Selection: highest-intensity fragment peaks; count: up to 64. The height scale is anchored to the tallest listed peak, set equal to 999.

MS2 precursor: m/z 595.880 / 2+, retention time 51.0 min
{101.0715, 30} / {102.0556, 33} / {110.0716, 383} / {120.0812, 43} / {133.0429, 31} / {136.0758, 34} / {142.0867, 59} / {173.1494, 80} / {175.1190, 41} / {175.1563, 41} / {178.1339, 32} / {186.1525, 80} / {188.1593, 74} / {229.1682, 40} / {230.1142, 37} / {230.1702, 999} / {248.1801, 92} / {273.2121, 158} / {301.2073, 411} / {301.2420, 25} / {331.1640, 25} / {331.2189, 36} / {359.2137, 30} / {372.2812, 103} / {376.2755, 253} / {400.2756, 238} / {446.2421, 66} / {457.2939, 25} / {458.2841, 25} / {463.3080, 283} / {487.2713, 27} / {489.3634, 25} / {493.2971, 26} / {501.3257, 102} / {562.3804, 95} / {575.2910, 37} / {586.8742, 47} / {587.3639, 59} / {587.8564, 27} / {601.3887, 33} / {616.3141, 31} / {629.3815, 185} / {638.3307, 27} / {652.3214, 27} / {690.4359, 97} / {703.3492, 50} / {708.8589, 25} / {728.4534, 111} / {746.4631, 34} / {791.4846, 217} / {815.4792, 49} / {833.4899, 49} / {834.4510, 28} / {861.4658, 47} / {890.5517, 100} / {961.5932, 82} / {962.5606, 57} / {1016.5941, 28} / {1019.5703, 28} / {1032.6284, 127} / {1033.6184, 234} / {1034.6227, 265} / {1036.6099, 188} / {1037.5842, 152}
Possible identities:
  [TMT6plex]-AVTQVSK[TMT6plex] (confident)
Cleavages seen: 6 of 6
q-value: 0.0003
From protein: Insulin-like growth factor-binding protein 7 (IGFBP7, A0A8I3P1V2)
Location: 147-153
Protein's organism: Canis lupus
Neutral mass: 1189.745 Da
Annotated peaks: {"Q immonium": 101.07, "cleaved tag": 230.17, "a1": 273.21, "b1": 301.21, "a2": 372.28, "y1": 376.28, "b2": 400.28, "y2": 463.31, "b3": 501.33, "y3": 562.38, "parent-H2O++": 586.87, "parent-NH3++": 587.36, "a4": 601.39, "b4": 629.38, "y4": 690.44, "b5": 728.45, "y5": 791.48, "b6": 815.48, "y6": 890.55}

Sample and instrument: Species sampled: Canis lupus familiaris. The study profiles cerebrospinal fluid proteins in dogs with intervertebral disc herniation and in healthy control dogs, to find disease-related proteins and pathways. Nine affected and six healthy dogs were labelled with TMT 10-plex across two multiplexed experiments, each including a pooled internal standard. Metabolomics was done separately. Sample details: material: cerebrospinal fluid; multiplexed groups: intervertebral disc herniation and healthy control, with pooled internal standard. Digestion protease: trypsin. Mass spectrometer used: Q Exactive Plus.